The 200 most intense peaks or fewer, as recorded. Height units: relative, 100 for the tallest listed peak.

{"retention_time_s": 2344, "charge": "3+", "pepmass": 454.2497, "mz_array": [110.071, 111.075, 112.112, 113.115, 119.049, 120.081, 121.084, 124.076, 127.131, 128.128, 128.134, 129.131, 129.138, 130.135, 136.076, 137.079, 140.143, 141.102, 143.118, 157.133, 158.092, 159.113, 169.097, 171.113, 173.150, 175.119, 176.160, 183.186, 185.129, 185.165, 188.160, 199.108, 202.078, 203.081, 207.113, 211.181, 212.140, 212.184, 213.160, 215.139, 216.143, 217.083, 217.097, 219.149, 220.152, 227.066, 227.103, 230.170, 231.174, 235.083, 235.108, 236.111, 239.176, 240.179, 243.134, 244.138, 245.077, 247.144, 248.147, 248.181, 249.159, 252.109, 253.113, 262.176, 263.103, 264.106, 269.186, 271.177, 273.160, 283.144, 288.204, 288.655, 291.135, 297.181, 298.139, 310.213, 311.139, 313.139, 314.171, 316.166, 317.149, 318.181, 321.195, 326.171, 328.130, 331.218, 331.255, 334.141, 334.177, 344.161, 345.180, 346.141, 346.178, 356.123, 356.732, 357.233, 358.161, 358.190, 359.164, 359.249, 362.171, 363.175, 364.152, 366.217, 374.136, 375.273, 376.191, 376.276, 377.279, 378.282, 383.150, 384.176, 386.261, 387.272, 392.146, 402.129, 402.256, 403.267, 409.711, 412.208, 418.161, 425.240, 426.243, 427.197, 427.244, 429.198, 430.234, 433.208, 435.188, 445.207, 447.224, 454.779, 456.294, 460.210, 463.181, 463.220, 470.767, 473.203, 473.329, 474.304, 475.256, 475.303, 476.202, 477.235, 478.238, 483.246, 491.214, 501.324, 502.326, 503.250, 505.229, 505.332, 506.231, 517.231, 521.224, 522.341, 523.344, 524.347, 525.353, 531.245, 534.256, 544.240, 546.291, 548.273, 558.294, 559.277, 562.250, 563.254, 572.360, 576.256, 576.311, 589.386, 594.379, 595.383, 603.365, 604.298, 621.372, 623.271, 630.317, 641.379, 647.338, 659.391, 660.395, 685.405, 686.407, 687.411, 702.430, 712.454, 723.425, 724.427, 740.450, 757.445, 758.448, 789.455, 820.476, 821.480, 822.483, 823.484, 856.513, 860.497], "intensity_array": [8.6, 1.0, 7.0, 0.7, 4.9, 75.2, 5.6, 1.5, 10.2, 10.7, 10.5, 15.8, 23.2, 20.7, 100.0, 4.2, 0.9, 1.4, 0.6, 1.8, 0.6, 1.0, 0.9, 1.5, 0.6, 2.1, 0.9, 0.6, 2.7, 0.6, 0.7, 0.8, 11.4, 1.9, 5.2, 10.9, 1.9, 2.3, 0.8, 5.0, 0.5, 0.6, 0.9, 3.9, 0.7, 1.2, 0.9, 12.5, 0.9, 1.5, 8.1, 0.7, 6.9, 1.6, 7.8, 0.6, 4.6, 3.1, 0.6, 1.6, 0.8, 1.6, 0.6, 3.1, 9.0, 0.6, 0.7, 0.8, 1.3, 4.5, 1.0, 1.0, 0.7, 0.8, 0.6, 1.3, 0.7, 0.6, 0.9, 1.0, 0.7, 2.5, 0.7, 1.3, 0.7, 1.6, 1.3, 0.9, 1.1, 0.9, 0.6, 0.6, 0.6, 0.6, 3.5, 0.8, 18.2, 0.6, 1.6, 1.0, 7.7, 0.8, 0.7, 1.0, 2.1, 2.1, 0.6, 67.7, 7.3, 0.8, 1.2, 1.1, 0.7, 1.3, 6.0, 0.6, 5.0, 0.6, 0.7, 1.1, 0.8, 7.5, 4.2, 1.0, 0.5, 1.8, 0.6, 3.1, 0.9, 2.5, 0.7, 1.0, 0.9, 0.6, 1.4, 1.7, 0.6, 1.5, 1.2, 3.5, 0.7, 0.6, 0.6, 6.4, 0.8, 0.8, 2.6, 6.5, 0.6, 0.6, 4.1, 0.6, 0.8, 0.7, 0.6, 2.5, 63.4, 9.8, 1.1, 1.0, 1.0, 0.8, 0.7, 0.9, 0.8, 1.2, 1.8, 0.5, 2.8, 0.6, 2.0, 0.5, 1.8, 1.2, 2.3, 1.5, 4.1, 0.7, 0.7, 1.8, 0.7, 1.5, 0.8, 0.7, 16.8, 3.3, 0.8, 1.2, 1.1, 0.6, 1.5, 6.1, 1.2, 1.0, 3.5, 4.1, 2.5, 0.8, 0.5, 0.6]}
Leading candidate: LEDFVAYFK(+229.16)
Confidence: 0.80
Other possibilities: IEDFVAYFK(+229.16), 0.20
Peak assignments (first sequence):
120.08,F immonium
121.08,F immonium M+1
127.13,tag reporter
128.13,tag reporter
128.13,tag reporter
129.13,tag reporter
129.14,tag reporter
130.14,tag reporter
136.08,Y immonium
137.08,Y immonium M+1
143.12,internal-VA-CO
171.11,internal-VA
207.11,internal-AY-CO
215.14,a2
216.14,a2 M+1
217.08,internal-ED-CO
219.15,internal-FV-CO
220.15,internal-FV-CO M+1
227.07,internal-ED-H2O
230.17,intact tag
231.17,intact tag M+1
235.11,internal-AY
236.11,internal-AY M+1
243.13,b2
244.14,b2 M+1
245.08,internal-ED
247.14,internal-FV
248.15,internal-FV M+1
262.18,y2 2+
263.10,internal-DF
264.11,internal-DF M+1
283.14,internal-YF-CO
311.14,internal-YF
318.18,internal-FVA
334.18,internal-VAY
358.16,b3
359.16,b3 M+1
359.25,y1-NH3
362.17,internal-DFV
363.18,internal-DFV M+1
374.14,internal-EDF-H2O
376.28,y1
377.28,y1 M+1
378.28,y1 M+2
392.15,internal-EDF
433.21,internal-DFVA
477.24,a4
478.24,a4 M+1
491.21,internal-EDFV
505.23,b4
505.33,y2-H2O
506.23,b4 M+1
523.34,y2
524.35,y2 M+1
525.35,y2 M+2
604.30,b5
686.41,y3
687.41,y3 M+1
757.45,y4
758.45,y4 M+1
856.51,y5

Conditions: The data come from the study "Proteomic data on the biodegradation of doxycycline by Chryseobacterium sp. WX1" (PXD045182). The analysed material came from Chryseobacterium sp. P567. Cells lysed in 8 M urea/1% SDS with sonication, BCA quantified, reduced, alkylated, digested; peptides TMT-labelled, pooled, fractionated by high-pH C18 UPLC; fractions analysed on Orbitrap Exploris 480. Experimental condition: strain: WX1; material: cells; time: 24 h; medium: doxycycline degradation medium. Peptides were produced with trypsin as the protease. Tandem mass spectra were obtained on Orbitrap Exploris 480 by means of HCD fragmentation.